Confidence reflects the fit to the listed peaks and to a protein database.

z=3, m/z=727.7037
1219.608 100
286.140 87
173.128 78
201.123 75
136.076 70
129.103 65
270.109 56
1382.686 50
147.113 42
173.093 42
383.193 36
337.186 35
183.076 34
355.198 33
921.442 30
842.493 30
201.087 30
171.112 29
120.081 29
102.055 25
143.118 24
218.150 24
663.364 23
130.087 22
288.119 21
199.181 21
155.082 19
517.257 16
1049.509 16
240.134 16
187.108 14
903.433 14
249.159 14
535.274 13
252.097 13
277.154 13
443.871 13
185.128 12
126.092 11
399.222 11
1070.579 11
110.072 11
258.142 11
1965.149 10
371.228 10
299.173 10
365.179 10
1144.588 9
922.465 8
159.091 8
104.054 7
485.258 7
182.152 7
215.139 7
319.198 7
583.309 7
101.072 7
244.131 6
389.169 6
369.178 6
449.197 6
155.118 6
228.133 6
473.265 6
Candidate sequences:
* EASLLGDIYGLQEEKSETAK - confident, 99%
Molecular formula: C94H153N23O36; Backbone bonds with an ion: 11 of 19; Order not shown by the fragments: E1-A2, L4-I8, G10-L11, S16-E17
What each peak is: 101.072 (immonium Q); 102.055 (a1); 129.103 (y1-H2O); 130.087 (y1-NH3); 136.076 (immonium Y); 143.118 (int(LG-CO)); 147.113 (y1); 171.112 (int(LG)); 173.093 (a2); 183.076 (b2-H2O); 201.087 (b2); 201.123 (y2-NH3); 218.150 (y2); 240.134 (int(EK-H2O)); 249.159 (int(IY-CO)); 258.142 (int(EK)); 270.109 (b3-H2O); 277.154 (int(IY)); 286.140 (int(LGD)); 288.119 (b3); 299.173 (int(GLQ)); 319.198 (y3); 371.228 (int(SLLG)); 383.193 (b4-H2O); 389.169 (int(SETA)); 399.222 (int(LLGD)); 517.257 (y5-H2O); 535.274 (y5); 663.364 (y6); 903.433 (y8-H2O); 921.442 (y8); 1049.509 (y9); 1144.588 (y10-H2O); 1219.608 (y11); 1382.686 (y12)

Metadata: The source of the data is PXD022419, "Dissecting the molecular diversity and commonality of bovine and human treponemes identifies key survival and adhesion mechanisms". Experimental condition: material: cell pellet. Digestion of the proteins employed trypsin. Instrument = Q Exactive.